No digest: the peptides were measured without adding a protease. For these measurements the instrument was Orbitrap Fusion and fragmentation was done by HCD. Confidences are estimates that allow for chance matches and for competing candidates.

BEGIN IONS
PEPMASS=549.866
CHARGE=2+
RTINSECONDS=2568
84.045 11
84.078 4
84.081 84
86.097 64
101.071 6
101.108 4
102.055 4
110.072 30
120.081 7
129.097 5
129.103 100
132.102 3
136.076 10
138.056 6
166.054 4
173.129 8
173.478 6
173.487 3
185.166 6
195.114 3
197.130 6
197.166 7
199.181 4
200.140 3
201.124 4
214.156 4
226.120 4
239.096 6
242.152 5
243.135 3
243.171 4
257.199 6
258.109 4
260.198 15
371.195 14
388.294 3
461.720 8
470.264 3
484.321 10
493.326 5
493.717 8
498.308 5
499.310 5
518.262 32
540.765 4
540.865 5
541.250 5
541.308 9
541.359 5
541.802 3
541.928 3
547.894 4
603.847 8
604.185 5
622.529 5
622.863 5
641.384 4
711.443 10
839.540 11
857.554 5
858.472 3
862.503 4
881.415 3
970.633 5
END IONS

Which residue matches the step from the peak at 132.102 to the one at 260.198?
The peaks are 128.096 apart, matching lysine (K) with residue mass 128.095.

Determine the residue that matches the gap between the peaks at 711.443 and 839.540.
The gap equals 128.097 and corresponds to lysine (K), which has a residue mass of 128.095.

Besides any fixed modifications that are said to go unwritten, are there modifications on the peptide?
Modifications to report: none.

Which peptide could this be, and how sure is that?
KLQELVKKL
Conf.: confident

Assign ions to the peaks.
84.08 = imm K-NH3, 86.10 = imm L/I, 260.20 = y2, 371.20 = LQE internal, 839.54 = b7, 84.05 = imm E-H2O, 711.44 = b6, 484.32 = b8++, 101.07 = imm Q, 970.63 = y8, 857.55 = y7, 541.36 = parent-NH3++, 540.87 = parent-H2O++, 102.06 = imm E, 101.11 = a1, 243.17 = y2-NH3, 388.29 = y3, 470.26 = QELV internal, 132.10 = y1

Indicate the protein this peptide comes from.
SLAIN motif-containing protein 2 (SLAIN2, Q9P270), residues 16 to 24.

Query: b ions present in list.
b6, b7 and b8.